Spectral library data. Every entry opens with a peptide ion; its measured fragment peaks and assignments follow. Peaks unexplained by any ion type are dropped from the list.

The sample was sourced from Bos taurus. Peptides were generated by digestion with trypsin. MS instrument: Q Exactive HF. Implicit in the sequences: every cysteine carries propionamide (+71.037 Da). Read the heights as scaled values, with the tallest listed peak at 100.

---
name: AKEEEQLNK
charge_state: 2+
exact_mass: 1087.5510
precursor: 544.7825
masses: [129.10,889.42,200.14,84.08,509.26,147.11,261.15,760.38,130.09,329.18,374.24,871.41,872.39,102.06,631.34,311.17,536.27,86.10,301.19,535.78,183.11,502.30,458.22,101.07,811.39,84.04]
heights: [100,28,18,16,12,10,10,9,7,6,5,4,4,4,4,3,3,3,3,3,3,3,2,2,2,2]
ann: ["y1-H2O","y7","b2","imm K-NH3","y8^2","y1","y2","y6","y1-NH3","b3","y3","y7-H2O","y7-NH3","imm E","y5","b3-H2O","prec-NH3^2","imm L/I","a3","prec-H2O^2","b2-NH3","y4","b4","imm Q","b7-NH3","imm E-H2O"]
Est. probability: 0.99

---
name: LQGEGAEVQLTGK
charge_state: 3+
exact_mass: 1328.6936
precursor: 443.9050
masses: [305.18,529.30,418.27,204.13,546.32,102.06,645.39,242.15,129.10,101.07,685.31,147.11,528.32,264.66,428.22,228.13,244.09,187.07,485.24,315.13,186.12,667.31,225.12,129.07,400.26,258.11,410.20,774.44,556.27,538.26,539.25,756.42]
heights: [100,99,92,84,82,82,53,51,47,45,41,33,32,24,23,21,20,20,20,19,18,17,17,17,16,15,15,15,15,13,12,12]
ann: ["y3","y5-NH3","y4","y2","y5","imm E","y6","b2","y1-H2O","imm Q","b7","y1","y5-H2O","y5-H2O^2","b4","VQ internal","GEG internal","GE internal","b5","QGE internal","y2-H2O","b7-H2O","b2-NH3","GA internal","y4-H2O","EGA internal","b4-H2O","y7","b6","b6-H2O","b6-NH3","y7-H2O"]
Est. probability: 0.99